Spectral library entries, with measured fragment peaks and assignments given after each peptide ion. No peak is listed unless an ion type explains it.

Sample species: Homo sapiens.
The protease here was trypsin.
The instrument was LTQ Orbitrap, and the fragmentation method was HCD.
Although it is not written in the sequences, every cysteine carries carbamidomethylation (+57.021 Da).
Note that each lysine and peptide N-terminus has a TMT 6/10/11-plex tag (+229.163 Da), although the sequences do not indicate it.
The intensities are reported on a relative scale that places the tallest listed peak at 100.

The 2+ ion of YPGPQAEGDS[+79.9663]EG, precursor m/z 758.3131
136.075	10	Imm-Y
187.071	16	y2-H2O
230.170	63	cleaved tag
274.103	41	y3-H3PO4
365.238	24	a1
380.192	17	int PGPQ
389.130	32	y4-H3PO4
393.233	100	b1
446.151	19	y5-H3PO4
451.229	18	int PGPQA
547.307	61	b3
580.272	23	int PGPQAE
744.421	18	a5
772.417	64	b5
815.461	35	a6
843.457	40	b6
944.503	13	a7
972.496	52	b7
1025.416	10	y11-H3PO4
1029.523	20	b8
1144.546	10	b9
P(correct): 0.99